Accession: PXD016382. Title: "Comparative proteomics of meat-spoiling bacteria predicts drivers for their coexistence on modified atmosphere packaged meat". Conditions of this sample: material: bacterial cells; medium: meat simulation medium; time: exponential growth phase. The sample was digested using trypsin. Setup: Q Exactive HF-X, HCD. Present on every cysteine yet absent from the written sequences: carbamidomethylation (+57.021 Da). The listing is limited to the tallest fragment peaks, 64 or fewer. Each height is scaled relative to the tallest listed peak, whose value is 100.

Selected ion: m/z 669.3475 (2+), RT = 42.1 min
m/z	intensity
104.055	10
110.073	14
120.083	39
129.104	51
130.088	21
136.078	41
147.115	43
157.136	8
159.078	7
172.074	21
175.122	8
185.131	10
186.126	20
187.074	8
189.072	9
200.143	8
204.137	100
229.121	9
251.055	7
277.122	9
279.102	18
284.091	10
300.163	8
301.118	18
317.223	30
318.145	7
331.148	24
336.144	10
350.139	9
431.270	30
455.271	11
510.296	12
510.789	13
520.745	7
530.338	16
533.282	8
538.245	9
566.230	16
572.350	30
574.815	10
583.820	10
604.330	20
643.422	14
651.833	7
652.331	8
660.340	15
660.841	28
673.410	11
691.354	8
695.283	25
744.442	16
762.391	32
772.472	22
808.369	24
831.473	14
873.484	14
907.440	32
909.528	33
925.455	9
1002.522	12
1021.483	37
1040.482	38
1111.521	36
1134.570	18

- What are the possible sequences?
  - GNEQHELVNIGK, highly likely

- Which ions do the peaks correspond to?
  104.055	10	none
110.073	14	imm(H)
120.083	39	none
129.104	51	y1-H2O
130.088	21	y1-NH3
136.078	41	none
147.115	43	y1
157.136	8	none
159.078	7	none
172.074	21	b2
175.122	8	none
185.131	10	none
186.126	20	y2-H2O
187.074	8	none
189.072	9	none
200.143	8	none
204.137	100	y2
229.121	9	none
251.055	7	none
277.122	9	none
279.102	18	none
284.091	10	b3-NH3
300.163	8	none
301.118	18	b3
317.223	30	y3
318.145	7	none
331.148	24	none
336.144	10	none
350.139	9	none
431.270	30	y4
455.271	11	y8²⁺
510.296	12	y9-H2O²⁺
510.789	13	y9-NH3²⁺
520.745	7	none
530.338	16	y5
533.282	8	none
538.245	9	none
566.230	16	none
572.350	30	none
574.815	10	y10-H2O²⁺
583.820	10	y10²⁺
604.330	20	none
643.422	14	y6
651.833	7	none
652.331	8	none
660.340	15	none
660.841	28	precursor-NH3²⁺
673.410	11	none
691.354	8	none
695.283	25	b6
744.442	16	none
762.391	32	none
772.472	22	y7
808.369	24	b7
831.473	14	none
873.484	14	none
907.440	32	b8
909.528	33	y8
925.455	9	none
1002.522	12	none
1021.483	37	b9
1040.482	38	none
1111.521	36	none
1134.570	18	b10

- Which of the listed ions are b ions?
  b2, b3, b6, b7, b8, b9 and b10.